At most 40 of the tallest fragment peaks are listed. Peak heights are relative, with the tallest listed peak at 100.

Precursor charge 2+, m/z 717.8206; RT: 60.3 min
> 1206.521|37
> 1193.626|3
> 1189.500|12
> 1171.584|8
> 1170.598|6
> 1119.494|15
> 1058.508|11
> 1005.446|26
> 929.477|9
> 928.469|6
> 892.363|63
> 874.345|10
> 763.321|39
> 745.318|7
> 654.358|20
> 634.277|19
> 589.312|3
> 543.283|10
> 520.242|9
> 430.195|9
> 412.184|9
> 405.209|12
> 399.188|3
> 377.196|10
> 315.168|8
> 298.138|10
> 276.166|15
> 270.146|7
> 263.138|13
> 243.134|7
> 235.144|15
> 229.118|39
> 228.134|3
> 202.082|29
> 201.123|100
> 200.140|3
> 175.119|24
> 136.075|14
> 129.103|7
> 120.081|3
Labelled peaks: [(175.119, "y1"), (276.166, "y2"), (405.209, "y3"), (634.277, "y5"), (763.321, "y6"), (892.363, "y7"), (1005.446, "y8"), (1119.494, "y9"), (1206.521, "y10"), (229.118, "b2"), (430.195, "b4"), (874.345, "y7-H2O"), (1189.500, "y10-NH3"), (298.138, "b3-H2O"), (412.184, "b4-H2O"), (201.123, "a2"), (200.140, "int. NL-CO"), (202.082, "int. SN"), (228.134, "int. NL"), (243.134, "int. LE"), (315.168, "int. ISN")]
Shortlist:
1. DISNLEENDETR, 99%
Molecular formula: C56H91N17O27
Monoisotopic mass: 1433.6270 Da
Precursor error: -0.3 ppm
Backbone bonds with an ion: 9 of 11
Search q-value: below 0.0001
Source protein: Sodium-dependent neutral amino acid transporter SLC6A17 (Slc6a17, Q8BJI1)
Residues: 663-674
Residues whose order the peaks leave open: D1-I2, N8-D9

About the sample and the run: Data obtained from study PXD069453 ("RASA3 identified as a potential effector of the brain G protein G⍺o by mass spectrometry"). The sample was obtained from Mus musculus. Experimental condition: material: whole brain lysate immunoprecipitate; treatment: anti-Gαo IP, GDP; dose: 100 µM nucleotide; extract: gel plug in-gel tryptic digest. Peptides were generated by digestion with trypsin. Instrument used: Q Exactive Plus. Fragmentation used: HCD.